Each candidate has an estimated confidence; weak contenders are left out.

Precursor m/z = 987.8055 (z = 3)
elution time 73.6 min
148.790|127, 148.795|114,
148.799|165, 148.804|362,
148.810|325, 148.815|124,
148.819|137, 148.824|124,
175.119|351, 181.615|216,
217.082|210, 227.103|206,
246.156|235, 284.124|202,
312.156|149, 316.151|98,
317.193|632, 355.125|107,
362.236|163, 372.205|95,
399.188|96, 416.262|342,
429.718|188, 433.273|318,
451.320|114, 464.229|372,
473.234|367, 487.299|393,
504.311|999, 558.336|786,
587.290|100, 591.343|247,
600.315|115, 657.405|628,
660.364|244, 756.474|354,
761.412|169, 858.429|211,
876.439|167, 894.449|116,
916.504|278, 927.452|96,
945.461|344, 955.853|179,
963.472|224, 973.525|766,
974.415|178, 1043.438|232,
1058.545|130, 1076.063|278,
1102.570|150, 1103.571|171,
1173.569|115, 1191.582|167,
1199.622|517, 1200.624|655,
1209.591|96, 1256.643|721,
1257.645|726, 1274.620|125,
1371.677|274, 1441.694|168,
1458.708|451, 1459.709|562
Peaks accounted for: 175.12 y1; 217.08 internal TD; 227.10 internal PE; 246.16 y2; 284.12 internal GPE; 316.15 internal LSN(+0.98); 317.19 y3; 362.24 b1; 416.26 y4; 433.27 b2; 487.30 y5; 504.31 b3; 558.34 y6; 591.34 b4; 600.32 y12^2+; 657.41 y7; 660.36 b5-H2O; 756.47 y8; 761.41 b6-H2O; 876.44 b7-H2O; 894.45 b7; 916.50 y9; 963.47 b8-H3PO4; 973.53 y10; 1043.44 b8-H2O; 1102.57 y11; 1103.57 y11 13C; 1191.58 b10-H3PO4; 1199.62 y12; 1200.62 y12 13C; 1256.64 y13; 1257.65 y13 13C; 1371.68 y14; 1458.71 y15; 1459.71 y15 13C
Proposed sequence: (+304.21)-GAASSTDS(+79.97)LDTLSN(+0.98)GPEGC(+57.02)VVAAVAAR - medium, 80% or (+304.21)-GAASS(+79.97)TDSLDTLSNGPEGC(+57.02)VVAAVAAR selected as M+1 - very low, 5%
From protein: Neurofilament heavy polypeptide (Nefh, P19246)
Protein's organism: Mus musculus

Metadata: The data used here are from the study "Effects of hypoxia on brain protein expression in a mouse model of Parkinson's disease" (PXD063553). Sample: Mus musculus. For digestion, trypsin was used. How were the ions fragmented? By HCD.